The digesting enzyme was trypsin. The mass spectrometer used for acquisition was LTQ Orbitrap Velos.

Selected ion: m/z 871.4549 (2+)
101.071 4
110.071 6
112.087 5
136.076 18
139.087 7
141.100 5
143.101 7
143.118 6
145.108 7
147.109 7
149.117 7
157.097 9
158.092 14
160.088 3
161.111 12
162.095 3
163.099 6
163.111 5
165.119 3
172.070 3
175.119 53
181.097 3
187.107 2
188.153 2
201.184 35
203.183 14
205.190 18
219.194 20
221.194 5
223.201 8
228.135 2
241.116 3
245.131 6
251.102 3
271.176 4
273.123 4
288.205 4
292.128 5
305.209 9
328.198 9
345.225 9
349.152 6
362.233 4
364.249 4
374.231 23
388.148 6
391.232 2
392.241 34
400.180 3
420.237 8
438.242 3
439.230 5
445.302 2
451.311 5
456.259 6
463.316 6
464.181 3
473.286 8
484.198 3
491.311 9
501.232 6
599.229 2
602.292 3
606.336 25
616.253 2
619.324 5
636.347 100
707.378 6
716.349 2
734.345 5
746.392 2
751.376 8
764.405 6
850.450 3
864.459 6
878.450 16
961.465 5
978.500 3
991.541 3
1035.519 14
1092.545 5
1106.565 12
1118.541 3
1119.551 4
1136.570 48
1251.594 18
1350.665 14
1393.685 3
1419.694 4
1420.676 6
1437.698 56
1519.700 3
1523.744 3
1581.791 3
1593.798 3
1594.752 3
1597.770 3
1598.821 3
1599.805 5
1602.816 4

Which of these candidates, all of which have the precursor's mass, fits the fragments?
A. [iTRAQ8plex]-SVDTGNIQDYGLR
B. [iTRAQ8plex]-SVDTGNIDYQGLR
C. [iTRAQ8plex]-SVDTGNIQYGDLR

[iTRAQ8plex]-SVDTGNIDYQGLR, labeled B. Ion matches (b and y): 17 for A, 20 for B and 16 for C.

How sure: confident, 99%
Matched peaks: 175.119 y1 +R, 288.205 y2 +L, 345.225 y3 +G, 473.286 y4 +Q, 636.347 y5 +Y, 751.376 y6 +D, 864.459 y7 +I, 978.500 y8 +N, 1035.519 y9 +G, 1136.570 y10 +T, 1251.594 y11 +D, 1350.665 y12 +V, 392.241 b1 +[iTRAQ8plex]-S, 491.311 b2 +V, 606.336 b3 +D, 707.378 b4 +T, 764.405 b5 +G, 878.450 b6 +N, 991.541 b7 +I, 1106.565 b8 +D, 158.092 y1-NH3, 271.176 y2-NH3, 328.198 y3-NH3, 456.259 y4-NH3, 619.324 y5-NH3, 734.345 y6-NH3, 961.465 y8-NH3, 1118.541 y10-H2O, 1119.551 y10-NH3, 746.392 b5-H2O, 1437.698 b11-NH3, 364.249 a1, 463.316 a2, 172.070 internal GN, 228.135 internal NI, 292.128 internal YQ, 349.152 internal YQG, 388.148 internal DTGN, 400.180 internal GNID, 464.181 internal DYQG, 101.071 Imm-Q, 112.087 Imm-R-NH3, 136.076 Imm-Y